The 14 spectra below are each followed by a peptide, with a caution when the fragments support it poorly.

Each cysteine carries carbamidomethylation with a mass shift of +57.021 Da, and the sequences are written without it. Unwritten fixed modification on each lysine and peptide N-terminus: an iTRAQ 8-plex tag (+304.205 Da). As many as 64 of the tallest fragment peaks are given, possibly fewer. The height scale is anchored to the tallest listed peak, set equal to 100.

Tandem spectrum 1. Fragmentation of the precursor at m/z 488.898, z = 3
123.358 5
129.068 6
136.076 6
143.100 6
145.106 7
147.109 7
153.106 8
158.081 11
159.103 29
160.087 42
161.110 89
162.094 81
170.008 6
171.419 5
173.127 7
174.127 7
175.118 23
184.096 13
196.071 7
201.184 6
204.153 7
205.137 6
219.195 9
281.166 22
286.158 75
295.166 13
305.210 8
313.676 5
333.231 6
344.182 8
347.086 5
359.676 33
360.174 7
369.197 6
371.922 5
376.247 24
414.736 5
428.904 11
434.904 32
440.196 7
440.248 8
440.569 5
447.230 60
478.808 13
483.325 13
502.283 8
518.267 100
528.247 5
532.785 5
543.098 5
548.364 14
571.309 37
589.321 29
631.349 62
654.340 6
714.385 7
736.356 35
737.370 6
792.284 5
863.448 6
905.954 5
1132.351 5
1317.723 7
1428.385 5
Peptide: AGS[Phospho]SM[Oxidation]LASNAR
Estimated confidence: 60%
Other candidates: AGSS[Phospho]M[Oxidation]LASNAR, 40%
Marked peaks under the best match: y5 518.267, y6 631.349, y4 447.230, b5-98 736.356, b4-98 589.321, b1 376.247, y1 175.118, tag ion 305.210, y7-64 714.385, b5-98 M+1 737.370

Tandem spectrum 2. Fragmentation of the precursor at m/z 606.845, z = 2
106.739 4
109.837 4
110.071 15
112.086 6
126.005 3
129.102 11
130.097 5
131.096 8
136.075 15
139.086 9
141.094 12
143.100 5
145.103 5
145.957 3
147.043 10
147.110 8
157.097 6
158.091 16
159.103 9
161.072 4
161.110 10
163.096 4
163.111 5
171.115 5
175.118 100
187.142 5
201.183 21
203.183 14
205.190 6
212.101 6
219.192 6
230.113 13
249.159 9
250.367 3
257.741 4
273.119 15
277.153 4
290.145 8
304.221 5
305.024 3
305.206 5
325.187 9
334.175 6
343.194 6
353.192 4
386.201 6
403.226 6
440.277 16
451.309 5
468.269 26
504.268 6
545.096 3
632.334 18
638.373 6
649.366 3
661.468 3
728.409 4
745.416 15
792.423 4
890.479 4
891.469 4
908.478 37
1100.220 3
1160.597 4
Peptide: YIGATLDR
Estimated confidence: 99%
Chemical formula: C47[13C]7H89N14[15N]O16 | Intensity explained: 48%
Marked peaks: y1 175.118, b1 468.269, y6 632.334, a1 440.277, y1-17 158.091, y7 745.416, y2-17 273.119, immonium Y 136.075, internal GAT 230.113, y2 290.145, y3 403.226, internal IGAT 343.194, y4 504.268, immonium R-17 112.086, internal GAT-18 212.101, y3-17 386.201, b3 638.373, tag ion 305.206, internal IG 171.115

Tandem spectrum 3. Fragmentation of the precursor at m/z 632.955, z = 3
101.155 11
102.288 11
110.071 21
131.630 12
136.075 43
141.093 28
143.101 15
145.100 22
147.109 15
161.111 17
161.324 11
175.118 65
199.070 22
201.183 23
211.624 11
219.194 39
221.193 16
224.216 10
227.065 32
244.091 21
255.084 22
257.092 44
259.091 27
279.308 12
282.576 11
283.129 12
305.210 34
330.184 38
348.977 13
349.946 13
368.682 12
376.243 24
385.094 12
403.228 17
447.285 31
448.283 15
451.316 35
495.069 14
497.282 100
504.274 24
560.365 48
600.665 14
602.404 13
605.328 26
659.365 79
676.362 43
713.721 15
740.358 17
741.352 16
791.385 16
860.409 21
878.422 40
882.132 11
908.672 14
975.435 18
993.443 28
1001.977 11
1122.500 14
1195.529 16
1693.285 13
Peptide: no confident match

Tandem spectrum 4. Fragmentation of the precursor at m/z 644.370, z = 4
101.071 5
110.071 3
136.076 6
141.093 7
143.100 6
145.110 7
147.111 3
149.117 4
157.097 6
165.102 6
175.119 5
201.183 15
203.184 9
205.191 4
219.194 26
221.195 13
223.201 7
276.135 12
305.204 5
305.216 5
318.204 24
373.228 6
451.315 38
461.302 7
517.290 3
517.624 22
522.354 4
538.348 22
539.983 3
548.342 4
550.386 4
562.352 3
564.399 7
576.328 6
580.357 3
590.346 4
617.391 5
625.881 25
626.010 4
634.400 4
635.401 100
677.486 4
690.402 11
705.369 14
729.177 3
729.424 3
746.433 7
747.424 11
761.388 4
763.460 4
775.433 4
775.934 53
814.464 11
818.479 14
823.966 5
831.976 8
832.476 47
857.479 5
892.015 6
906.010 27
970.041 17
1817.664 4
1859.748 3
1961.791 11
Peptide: GVDEIKENGLFQPSK with an M+1 precursor
Estimated confidence: 99%
Chemical formula: C94[13C]21H189N28[15N]3O34 | Intensity explained: 62%
Marked peaks: y3 635.401, b9(2+) 775.934, b10(2+) 832.476, y1 451.315, b11(2+) 906.010, b6(2+) 625.881, y3(2+) 318.204, y2 538.348, b12(2+) 970.041, b4 705.369, internal FQ 276.135, b8(2+) 747.424, b7(2+) 690.402, y4-17 746.433, b2 461.302, y4-18(2+) 373.228, b3 576.328, y3-18 617.391, tag ion 305.216, b10-17(2+) 823.966, immonium Q 101.071, y4 763.460, internal KE 562.352

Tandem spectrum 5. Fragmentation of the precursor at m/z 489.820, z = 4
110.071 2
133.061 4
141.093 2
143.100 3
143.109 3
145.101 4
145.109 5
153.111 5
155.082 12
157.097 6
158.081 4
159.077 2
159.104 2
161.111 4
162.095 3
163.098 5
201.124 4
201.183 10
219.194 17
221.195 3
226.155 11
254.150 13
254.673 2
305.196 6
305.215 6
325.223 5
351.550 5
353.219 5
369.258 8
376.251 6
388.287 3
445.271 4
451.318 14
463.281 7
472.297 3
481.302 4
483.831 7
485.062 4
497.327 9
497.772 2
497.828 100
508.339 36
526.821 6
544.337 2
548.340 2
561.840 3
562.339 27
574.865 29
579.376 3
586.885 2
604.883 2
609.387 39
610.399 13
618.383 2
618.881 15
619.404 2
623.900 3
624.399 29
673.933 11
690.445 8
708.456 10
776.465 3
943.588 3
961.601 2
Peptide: ASVKPGVVTGK with an M+1 precursor
Estimated confidence: 99%
Chemical formula: C67[13C]21H155N22[15N]3O23 | Intensity explained: 66%
Marked peaks: b4(2+) 497.828, y3 609.387, y2 508.339, b7(2+) 624.399, b6(2+) 574.865, y1 451.318, y3 M+1 610.399, internal PGV 254.150, internal PG 155.082, b8(2+) 673.933, y4 708.456, y4-18 690.445, b2 463.281, y3(2+) 305.196, b1 376.251, tag ion 305.215, internal GV 157.097, internal PGVV 353.219, y7(2+) 481.302, b2-18 445.271, internal VT 201.124, parent-18(4+) 485.062, y7-18 943.588, y7-18(2+) 472.297, y7 961.601, b3-18 544.337, y2(2+) 254.673, internal TG 159.077, internal SVK 619.404

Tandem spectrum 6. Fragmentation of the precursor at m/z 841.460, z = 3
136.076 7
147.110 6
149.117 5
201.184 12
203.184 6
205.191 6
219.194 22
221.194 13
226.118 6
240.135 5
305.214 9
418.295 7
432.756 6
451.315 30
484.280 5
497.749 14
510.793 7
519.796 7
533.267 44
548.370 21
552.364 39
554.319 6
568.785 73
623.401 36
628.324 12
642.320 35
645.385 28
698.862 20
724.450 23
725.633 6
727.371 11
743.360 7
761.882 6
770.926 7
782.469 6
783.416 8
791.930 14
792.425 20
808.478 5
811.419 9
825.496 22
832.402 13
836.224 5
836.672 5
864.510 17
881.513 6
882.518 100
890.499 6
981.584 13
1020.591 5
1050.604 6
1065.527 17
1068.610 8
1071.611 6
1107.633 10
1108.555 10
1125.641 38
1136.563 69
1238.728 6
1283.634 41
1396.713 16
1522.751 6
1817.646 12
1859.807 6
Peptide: LGST[Phospho]PPGAAFIGSVGTTATK with an M+1 precursor
Estimated confidence: 70%
Other candidates: LGS[Phospho]TPPGAAFIGSVGTTATK with an M+1 precursor, 30%
Marked peaks under the best match: y6 882.518, b9 1136.563, b10 1283.634, y2 552.364, y9 1125.641, y3 623.401, y1 451.315, b4-98 645.385, y4 724.450, y5 825.496, b8 1065.527, y6-18 864.510, b11 1396.713, y7 981.584, a9 1108.555, y9-18 1107.633, tag ion 305.214, y8 1068.610, b1 418.295, b4 743.360, b13-18 1522.751, y10 1238.728, y9-18(2+) 554.319, y8-18 1050.604, y6-18(2+) 432.756, internal PGA 226.118

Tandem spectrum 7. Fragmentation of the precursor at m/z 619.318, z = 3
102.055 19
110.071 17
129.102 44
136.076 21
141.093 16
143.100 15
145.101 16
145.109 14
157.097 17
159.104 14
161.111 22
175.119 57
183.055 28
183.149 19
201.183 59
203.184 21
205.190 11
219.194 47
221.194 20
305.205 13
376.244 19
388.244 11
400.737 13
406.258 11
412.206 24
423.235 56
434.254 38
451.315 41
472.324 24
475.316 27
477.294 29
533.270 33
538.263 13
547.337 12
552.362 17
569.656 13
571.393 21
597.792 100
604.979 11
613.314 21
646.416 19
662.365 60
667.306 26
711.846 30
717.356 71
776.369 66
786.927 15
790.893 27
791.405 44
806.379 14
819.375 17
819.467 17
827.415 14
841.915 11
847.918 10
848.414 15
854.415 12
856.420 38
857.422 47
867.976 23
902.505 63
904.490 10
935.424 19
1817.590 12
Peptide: ELDELEREDFTR
Estimated confidence: 99%
Chemical formula: C72[13C]7H126N21[15N]O29 | Intensity explained: 40%
Marked peaks: y9(2+) 597.792, b9(2+) 717.356, b3 662.365, y1 175.119, y3 423.235, b4 791.405, b1 434.254, y8(2+) 533.270, y11(2+) 711.846, b10(2+) 790.893, y5 667.306, y6(2+) 412.206, parent-18(3+) 613.314, immonium E 102.055, y7-17 935.424, y6-17 806.379, y4 538.263, b2 547.337, a1 406.258, b5 904.490

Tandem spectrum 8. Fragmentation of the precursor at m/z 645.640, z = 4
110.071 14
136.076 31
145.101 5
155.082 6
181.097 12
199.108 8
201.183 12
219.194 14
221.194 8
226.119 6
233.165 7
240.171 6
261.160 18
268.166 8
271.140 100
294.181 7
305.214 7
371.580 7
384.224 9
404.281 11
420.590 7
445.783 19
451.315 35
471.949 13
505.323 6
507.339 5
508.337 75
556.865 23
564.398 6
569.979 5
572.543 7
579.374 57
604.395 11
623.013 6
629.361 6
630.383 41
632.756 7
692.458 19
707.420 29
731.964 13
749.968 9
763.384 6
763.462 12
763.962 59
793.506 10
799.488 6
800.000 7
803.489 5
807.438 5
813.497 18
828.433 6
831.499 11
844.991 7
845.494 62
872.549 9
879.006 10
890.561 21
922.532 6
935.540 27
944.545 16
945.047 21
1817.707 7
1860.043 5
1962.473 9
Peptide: VYLKM[Oxidation]PGLYPTLAGK
Estimated confidence: 98%
Chemical formula: C100[13C]21H199N26[15N]3O29S | Intensity explained: 58% | Protein match: Photosystem II extrinsic protein U, chloroplastic (psbU, Q84XB6)
Marked peaks: y2 508.337, b9(2+) 845.494, b8(2+) 763.962, y3 579.374, b5(2+) 630.383, y1 451.315, immonium Y 136.076, b7(2+) 707.420, b11-18(2+) 935.540, b4(2+) 556.865, b11(2+) M+1 945.047, y6 890.561, y6(2+) 445.783, y4 692.458, b11(2+) 944.545, internal PT-18 181.097, b1 404.281, y5 793.506, y6-18 872.549, internal PGL 268.166, internal PT 199.108, tag ion 305.214, internal PG 155.082

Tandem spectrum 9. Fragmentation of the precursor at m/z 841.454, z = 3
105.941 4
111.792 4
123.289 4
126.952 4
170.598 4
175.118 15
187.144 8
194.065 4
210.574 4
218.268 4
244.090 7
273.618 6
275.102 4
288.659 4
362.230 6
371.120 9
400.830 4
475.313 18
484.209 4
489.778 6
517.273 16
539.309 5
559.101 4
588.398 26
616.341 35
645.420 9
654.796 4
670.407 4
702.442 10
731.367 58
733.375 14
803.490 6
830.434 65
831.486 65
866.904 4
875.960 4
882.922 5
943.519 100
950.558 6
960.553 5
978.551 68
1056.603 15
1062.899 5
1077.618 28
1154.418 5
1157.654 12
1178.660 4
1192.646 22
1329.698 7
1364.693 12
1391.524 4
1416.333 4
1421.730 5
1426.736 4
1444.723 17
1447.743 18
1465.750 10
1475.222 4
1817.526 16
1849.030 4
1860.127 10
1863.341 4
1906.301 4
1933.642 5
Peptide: GILGGEFVDGDTILVDVVNER with an M+1 precursor
Estimated confidence: 99%
Chemical formula: C104[13C]7H181N28[15N]O37 | Intensity explained: 77%
Marked peaks: y8 943.519, b7 978.551, b6 831.486, y7 830.434, y6 731.367, y5 616.341, b8 1077.618, b3 588.398, b9 1192.646, b2 475.313, b12-18 1447.743, y13 1444.723, y4 517.273, y1 175.118, y9 1056.603, b11 1364.693, y10 1157.654, b12 1465.750, b5 702.442, b4 645.420, y12 1329.698, internal NE 244.090, b1 362.230, a7 950.558, a6 803.490, b7-18 960.553

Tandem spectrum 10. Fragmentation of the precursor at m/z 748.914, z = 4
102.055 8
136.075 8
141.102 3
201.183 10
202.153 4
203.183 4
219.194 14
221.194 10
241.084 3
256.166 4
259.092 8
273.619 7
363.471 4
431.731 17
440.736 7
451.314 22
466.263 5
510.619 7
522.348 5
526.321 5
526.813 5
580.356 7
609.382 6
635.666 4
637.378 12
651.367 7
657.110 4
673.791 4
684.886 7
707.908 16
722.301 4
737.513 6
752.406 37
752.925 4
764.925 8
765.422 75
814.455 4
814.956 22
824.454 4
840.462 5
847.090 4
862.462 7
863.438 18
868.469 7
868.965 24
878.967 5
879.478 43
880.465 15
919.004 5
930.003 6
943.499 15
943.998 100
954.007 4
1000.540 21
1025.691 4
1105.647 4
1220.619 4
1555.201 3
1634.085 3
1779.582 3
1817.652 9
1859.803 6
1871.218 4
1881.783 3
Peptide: AKQDYSIDVEELIQN[Deamidated]GEK
Estimated confidence: 90%
Chemical formula: C110[13C]21H214N31[15N]3O44 | Intensity explained: 64%
Marked peaks: b11(2+) 943.998, b8(2+) 765.422, b10(2+) 879.478, y4 752.406, y1 451.314, b9(2+) 814.956, b12(2+) 1000.540, y5-17 863.438, y5-18(2+) 431.731, b7(2+) 707.908, y5 880.465, y3 637.378, immonium Y 136.075, immonium E 102.055, internal EE 259.092, y5(2+) 440.736, b6(2+) 651.367, y2 580.356, b4(2+) 526.321, b4(2+) M+1 526.813, internal EE-18 241.084

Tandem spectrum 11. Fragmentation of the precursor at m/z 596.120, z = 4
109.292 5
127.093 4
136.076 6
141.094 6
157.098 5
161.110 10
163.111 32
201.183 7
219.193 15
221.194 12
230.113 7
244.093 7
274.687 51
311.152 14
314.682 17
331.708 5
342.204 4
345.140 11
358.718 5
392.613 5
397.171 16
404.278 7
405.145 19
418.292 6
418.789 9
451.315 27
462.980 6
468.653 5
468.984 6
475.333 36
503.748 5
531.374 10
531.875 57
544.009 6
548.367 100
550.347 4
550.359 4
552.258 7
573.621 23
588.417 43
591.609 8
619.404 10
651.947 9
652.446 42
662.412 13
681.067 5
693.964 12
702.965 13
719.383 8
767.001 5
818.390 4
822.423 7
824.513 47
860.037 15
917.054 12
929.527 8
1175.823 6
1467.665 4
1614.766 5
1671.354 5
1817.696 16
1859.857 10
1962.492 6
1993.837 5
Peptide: VKLLIQTQDANPK with an M+1 precursor
Estimated confidence: 99%
Chemical formula: C86[13C]21H186N27[15N]3O29 | Intensity explained: 60%
Marked peaks: y2 548.367, b4(2+) 531.875, y2(2+) 274.687, b9(2+) 824.513, b5(2+) 588.417, b6(2+) 652.446, b3(2+) 475.333, y1 451.315, b10(2+) 860.037, b7(2+) 702.965, y3 662.412, b11(2+) 917.054, b7-18(2+) 693.964, internal TQD 345.140, b2(2+) 418.789, parent-17(4+) 591.609, internal QD 244.093, b1 404.278, internal QT 230.113, b5 1175.823, y3(2+) 331.708, b8(2+) 767.001, y4-17(2+) 358.718

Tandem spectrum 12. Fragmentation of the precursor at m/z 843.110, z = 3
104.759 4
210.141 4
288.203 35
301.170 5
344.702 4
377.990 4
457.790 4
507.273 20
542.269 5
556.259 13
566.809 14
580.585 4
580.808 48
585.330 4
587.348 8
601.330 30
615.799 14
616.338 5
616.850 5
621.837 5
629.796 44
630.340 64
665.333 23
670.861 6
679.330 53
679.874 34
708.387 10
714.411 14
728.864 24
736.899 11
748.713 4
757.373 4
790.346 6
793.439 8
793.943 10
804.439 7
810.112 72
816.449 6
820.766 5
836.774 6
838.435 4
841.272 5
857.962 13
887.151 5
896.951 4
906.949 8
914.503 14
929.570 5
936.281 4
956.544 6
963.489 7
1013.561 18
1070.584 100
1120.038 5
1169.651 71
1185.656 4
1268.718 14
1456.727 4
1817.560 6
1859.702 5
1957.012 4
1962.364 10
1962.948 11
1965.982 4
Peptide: no peptide assigned

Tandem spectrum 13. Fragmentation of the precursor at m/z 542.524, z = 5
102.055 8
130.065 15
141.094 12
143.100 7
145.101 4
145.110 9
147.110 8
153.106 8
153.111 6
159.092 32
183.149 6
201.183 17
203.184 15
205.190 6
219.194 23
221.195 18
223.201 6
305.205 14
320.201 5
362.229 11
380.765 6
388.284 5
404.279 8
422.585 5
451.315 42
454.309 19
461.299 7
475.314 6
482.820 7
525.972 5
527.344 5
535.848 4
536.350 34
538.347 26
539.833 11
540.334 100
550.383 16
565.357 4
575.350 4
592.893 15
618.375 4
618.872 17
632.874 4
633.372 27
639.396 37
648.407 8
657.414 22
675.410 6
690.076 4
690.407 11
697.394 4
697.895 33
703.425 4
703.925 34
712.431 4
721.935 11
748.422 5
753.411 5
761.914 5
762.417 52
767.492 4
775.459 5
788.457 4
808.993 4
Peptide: GLKGDWEELKTSK with an M+1 precursor
Estimated confidence: 99%
Chemical formula: C94[13C]28H203N29[15N]4O34 | Intensity explained: 59%
Marked peaks: b5(2+) 540.334, b8(2+) 762.417, y1 451.315, y3 639.396, y4(2+) 536.350, b7(2+) 697.895, immonium W 159.092, b6(2+) 633.372, y2 538.347, y6(2+) 657.414, b3(2+) 454.309, y5(2+) 592.893, b1 362.229, y7(2+) 721.935, b10(3+) 690.407, immonium E 102.055, y6-18(2+) 648.407, b4(2+) 482.820, b2 475.314, y4-18(2+) 527.344, b8-18(2+) 753.411, y3(2+) 320.201

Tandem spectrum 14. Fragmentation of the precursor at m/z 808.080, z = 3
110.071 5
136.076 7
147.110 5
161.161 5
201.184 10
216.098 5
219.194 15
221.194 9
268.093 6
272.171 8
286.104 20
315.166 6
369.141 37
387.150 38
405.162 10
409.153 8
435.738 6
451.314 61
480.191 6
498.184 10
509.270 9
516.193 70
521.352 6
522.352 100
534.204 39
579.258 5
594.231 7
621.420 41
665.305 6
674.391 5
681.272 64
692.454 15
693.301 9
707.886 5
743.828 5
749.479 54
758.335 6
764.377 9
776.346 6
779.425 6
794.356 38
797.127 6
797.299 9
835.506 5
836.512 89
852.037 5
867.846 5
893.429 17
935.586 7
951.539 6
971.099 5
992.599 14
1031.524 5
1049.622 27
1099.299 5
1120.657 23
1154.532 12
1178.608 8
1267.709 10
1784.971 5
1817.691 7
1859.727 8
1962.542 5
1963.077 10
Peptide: no confident match

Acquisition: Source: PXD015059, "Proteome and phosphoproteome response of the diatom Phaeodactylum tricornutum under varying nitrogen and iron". Source organism: Phaeodactylum tricornutum. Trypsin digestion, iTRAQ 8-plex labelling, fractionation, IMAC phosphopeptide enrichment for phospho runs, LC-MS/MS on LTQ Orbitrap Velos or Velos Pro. MS/MS acquired on LTQ Orbitrap Velos.